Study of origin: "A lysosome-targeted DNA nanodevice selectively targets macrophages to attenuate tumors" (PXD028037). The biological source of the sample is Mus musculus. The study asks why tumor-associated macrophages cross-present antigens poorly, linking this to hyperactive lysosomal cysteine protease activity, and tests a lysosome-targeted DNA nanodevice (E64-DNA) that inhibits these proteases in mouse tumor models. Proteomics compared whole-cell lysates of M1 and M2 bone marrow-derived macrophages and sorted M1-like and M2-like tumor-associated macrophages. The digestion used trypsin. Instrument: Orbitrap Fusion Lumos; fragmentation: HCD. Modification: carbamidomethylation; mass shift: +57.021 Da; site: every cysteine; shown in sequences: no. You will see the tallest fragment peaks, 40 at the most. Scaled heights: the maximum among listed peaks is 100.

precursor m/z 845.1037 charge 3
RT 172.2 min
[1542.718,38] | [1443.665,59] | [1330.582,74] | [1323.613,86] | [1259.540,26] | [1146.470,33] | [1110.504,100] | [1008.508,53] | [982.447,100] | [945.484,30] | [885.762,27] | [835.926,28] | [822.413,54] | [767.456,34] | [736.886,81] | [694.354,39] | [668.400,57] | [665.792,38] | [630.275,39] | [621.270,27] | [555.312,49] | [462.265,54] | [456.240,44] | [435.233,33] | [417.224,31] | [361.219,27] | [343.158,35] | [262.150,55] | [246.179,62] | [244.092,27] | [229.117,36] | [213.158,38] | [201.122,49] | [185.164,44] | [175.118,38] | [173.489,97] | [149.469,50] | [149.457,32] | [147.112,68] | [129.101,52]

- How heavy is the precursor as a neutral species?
  From (m/z − 1.00728) × 3 we get 2532.289 Da.

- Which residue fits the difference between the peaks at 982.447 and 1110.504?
  With a residue mass of 128.059, glutamine (Q) matches the gap of 128.057.

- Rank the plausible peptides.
  #1 VLDGAVLVLCAVGGVQCQTMTVSR (0.99)

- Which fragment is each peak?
  175.12  y1+
185.16  a2+
201.12  TV internal
213.16  b2+
229.12  LD internal
244.09  DGA internal
262.15  y2+
343.16  DGAV internal
361.22  y3+
456.24  b5+
462.27  y4+
555.31  b6+
668.40  b7+
694.35  y6+
767.46  b8+
822.41  y7+
982.45  y8+
1110.50  y9+
1323.61  y12+

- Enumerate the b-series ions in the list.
  b2, b5, b6, b7 and b8.

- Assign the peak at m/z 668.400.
  The ion observed at m/z 668.400 is b7+. It represents the first 7 residues (VLDGAVL), charge 1+.